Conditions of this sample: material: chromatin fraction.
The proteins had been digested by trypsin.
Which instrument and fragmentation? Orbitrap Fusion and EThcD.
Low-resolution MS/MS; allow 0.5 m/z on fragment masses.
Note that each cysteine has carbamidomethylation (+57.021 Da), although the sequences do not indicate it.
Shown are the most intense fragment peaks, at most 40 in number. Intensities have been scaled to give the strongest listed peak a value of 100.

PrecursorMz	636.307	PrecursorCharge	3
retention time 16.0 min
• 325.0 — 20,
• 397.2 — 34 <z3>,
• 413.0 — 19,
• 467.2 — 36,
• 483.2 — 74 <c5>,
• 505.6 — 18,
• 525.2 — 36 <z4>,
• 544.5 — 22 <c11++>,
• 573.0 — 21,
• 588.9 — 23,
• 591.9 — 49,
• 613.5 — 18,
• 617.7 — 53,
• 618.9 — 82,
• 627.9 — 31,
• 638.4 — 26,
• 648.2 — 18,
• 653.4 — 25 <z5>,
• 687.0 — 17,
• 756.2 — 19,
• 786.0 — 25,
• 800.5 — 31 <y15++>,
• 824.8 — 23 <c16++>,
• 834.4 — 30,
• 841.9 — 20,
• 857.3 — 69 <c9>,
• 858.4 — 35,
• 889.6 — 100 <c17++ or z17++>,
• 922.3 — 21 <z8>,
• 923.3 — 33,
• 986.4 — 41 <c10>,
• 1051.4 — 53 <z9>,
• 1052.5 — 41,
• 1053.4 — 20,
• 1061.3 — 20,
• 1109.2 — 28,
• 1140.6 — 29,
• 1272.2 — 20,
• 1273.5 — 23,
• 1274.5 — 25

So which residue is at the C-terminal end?
K = lysine.

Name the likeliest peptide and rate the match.
1) IHGSAYPGGETPAQQHEK [99%]

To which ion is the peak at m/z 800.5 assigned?
What appears at m/z 800.5 is y15++, namely the last 15 residues (SAYPGGETPAQQHEK), charge 2+.

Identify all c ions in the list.
c5, c9, c10, c11 and c16.